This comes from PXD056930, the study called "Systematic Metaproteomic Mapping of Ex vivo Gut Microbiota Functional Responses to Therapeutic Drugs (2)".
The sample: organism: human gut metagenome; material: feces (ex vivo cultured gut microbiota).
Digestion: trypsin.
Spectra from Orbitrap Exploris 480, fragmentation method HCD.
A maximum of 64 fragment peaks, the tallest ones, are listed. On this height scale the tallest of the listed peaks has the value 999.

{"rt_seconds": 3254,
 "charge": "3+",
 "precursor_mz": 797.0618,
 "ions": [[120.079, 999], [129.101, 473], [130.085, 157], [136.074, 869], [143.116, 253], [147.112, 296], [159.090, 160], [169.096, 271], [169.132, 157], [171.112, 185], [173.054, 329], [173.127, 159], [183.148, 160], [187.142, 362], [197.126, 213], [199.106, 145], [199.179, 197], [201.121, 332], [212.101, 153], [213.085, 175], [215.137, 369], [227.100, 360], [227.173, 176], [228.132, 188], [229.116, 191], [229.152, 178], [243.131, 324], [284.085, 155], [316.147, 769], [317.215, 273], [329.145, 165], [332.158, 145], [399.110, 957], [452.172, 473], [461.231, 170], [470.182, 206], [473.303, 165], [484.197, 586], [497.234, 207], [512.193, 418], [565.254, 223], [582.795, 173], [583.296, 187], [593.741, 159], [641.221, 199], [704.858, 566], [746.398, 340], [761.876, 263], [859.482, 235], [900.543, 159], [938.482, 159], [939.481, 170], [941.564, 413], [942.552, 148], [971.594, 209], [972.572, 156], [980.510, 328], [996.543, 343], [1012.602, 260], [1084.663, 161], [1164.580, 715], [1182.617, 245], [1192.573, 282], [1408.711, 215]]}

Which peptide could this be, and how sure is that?
[-17.0265]-QGDDIEILNPEWHIATLGEGAK - high

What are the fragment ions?
y1 at 147.11, y5 at 461.23, y8 at 746.40, y9 at 859.48, y10 at 996.54, y11 at 1182.62, y13 at 1408.71, y13++ at 704.86, y14++ at 761.88, y17++ at 939.48, b3 at 284.09, b4 at 399.11, b5 at 512.19, y1-H2O at 129.10, y1-NH3 at 130.09, y2-NH3 at 201.12, y11-NH3++ at 583.30, a5 at 484.20, imm. W at 159.09

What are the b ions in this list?
b3, b4 and b5.

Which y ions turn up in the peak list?
y1, y5, y8, y9, y10, y11, y13, y14 and y17.

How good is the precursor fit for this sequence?
theoretical_mz=797.0605; error=+1.6 ppm.